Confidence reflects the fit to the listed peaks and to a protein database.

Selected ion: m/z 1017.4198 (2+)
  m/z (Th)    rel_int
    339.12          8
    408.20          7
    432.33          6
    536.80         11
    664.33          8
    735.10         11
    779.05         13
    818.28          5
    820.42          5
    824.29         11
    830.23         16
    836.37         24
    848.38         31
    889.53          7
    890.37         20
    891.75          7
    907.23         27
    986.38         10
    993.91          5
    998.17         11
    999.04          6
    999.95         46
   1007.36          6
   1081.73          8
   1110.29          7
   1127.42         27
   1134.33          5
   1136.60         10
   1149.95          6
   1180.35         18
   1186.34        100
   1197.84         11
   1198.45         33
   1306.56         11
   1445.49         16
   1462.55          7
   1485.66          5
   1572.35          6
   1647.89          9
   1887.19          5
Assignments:
- y6, 664.33
- y7, 779.05
- y8, 836.37
- y9, 907.23
- y11, 1186.34
- y13, 1462.55
- y15, 1647.89
- y15++, 824.29
- b7, 735.10
- b8, 848.38
- b10, 1127.42
- b11, 1198.45
- b14, 1485.66
- y8-H2O, 818.28
- y9-H2O, 889.53
- y9-NH3, 890.37
- y13-NH3, 1445.49
- b8-H2O, 830.23
- b10-NH3, 1110.29
- b11-H2O, 1180.35
- a8, 820.42
Peptide: LSDAGQYLC(+47.98)QAGDDSNSNK
ID confidence: very likely
Modifications: trioxidation on C9 | Molecular formula: C79H124N24O37S | Error: -1.4 ppm | Explained intensity: 69% | Protein: Polymeric immunoglobulin receptor (PIGR, P01833) | Taxon: Homo sapiens | Neutral mass: 2032.825 Da | Residues the ladder does not order: L1-A4, G5-Q6, C9-Q10, S15-K19

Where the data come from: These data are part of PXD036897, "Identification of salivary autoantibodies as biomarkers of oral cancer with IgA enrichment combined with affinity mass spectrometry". Sample organism: Homo sapiens. Sample conditions: run type: fraction series; strain: OECM-1 and SCC4 cell lysate (mixed); material: antigens immunoprecipitated with salivary IgA; treatment: pull-down with pooled salivary IgA (peptide M beads); extract: SDS-PAGE in-gel tryptic digest; fraction: gel slice 04. Peptides were produced with trypsin as the protease. Peptides were fragmented with CID and the spectra were recorded on LTQ Orbitrap XL. Fragment m/z values are accurate only to about 0.5.